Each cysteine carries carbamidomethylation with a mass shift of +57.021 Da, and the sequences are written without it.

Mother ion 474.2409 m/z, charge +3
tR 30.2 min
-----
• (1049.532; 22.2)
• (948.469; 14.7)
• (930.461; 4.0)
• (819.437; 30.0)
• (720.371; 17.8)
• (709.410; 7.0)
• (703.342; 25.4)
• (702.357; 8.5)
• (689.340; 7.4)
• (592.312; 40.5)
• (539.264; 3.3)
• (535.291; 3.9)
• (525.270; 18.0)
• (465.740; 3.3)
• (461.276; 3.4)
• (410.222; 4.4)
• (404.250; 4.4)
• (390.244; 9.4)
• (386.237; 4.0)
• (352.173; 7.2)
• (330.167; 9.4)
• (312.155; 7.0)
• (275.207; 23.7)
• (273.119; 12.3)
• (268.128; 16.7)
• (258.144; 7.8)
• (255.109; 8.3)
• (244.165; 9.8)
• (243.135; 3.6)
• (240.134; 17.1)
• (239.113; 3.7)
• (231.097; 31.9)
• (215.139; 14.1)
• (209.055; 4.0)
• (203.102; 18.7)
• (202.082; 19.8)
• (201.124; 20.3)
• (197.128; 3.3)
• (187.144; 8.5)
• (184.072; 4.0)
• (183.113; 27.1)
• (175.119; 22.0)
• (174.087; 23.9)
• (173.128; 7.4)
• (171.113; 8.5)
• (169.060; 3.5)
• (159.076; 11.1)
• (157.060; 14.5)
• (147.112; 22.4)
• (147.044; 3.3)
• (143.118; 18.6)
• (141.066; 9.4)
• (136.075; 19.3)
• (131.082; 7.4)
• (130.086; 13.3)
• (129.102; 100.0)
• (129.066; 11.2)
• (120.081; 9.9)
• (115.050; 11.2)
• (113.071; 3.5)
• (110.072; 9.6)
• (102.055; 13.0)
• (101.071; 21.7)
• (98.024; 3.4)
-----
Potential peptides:
#1 NSAVTEVQGMEKK (prob. 0.99)
Calculated mass: 1419.7028 Da; Precursor mass error: -1.3 ppm; Cleavages seen: 10 of 12; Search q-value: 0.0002; Precursor neutral mass: 1419.701 Da; Order not shown by the fragments: N1-S2, T5-E6
Fragment ions: 147.112 = y1, 275.207 = y2, 404.250 = y3, 535.291 = y4, 592.312 = y5, 720.371 = y6, 819.437 = y7, 410.222 = y7++, 1049.532 = y9, 525.270 = y9++, 202.082 = b2, 273.119 = b3, 129.102 = y1-H2O, 130.086 = y1-NH3, 386.237 = y3-H2O, 702.357 = y6-H2O, 703.342 = y6-NH3, 352.173 = y6-NH3++, 930.461 = y8-H2O, 465.740 = y8-H2O++, 184.072 = b2-H2O, 255.109 = b3-H2O, 174.087 = a2, 240.134 = internal SAV-H2O, 258.144 = internal SAV, 312.155 = internal VTE-H2O, 330.167 = internal VTE, 101.071 = imm Q, 102.055 = imm E

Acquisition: The sample is from Dreissena polymorpha. The proteins had been digested by trypsin. Instrument for these spectra: Q Exactive HF.